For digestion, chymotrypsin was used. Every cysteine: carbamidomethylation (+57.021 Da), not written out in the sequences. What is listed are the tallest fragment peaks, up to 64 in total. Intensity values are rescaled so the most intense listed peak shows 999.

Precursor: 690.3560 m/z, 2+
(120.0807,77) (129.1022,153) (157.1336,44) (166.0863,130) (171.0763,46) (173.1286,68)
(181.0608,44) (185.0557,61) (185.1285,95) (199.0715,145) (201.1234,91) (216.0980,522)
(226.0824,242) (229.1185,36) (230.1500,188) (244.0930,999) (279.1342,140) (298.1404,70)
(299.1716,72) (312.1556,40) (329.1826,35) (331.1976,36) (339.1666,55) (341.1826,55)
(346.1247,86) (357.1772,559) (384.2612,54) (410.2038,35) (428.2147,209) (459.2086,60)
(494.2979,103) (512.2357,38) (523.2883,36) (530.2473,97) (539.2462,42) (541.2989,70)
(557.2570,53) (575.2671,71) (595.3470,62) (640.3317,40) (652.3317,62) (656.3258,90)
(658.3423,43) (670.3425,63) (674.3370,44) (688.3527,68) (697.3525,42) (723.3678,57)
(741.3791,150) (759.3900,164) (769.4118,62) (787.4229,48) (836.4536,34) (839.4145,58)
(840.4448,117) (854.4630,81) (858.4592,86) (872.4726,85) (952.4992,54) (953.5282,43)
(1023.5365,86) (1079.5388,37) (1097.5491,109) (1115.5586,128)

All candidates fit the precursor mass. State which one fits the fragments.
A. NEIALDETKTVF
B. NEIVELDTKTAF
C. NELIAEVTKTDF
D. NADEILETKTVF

A = NEIALDETKTVF. In terms of matched b and y ions, the counts are 12 for A, 4 for B, 8 for C and 5 for D.

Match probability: 99%
Peak identities: 166.0863 (y1 +F) | 494.2979 (y4 +KTV) | 595.3470 (y5 +T) | 839.4145 (y7 +DE) | 952.4992 (y8 +L) | 1023.5365 (y9 +A) | 244.0930 (b2 +NE) | 357.1772 (b3 +I) | 428.2147 (b4 +A) | 541.2989 (b5 +L) | 656.3258 (b6 +D) | 1115.5586 (b10) | 226.0824 (b2-H2O) | 339.1666 (b3-H2O) | 410.2038 (b4-H2O) | 523.2883 (b5-H2O) | 1097.5491 (b10-H2O) | 216.0980 (a2) | 329.1826 (a3) | 157.1336 (internal IA-CO) | 173.1286 (internal TV-CO) | 185.1285 (internal IA) | 201.1234 (internal TV) | 229.1185 (internal LD) | 230.1500 (internal TK) | 331.1976 (internal TKT) | 346.1247 (internal DET) | 459.2086 (internal LDET) | 120.0807 (Imm-F)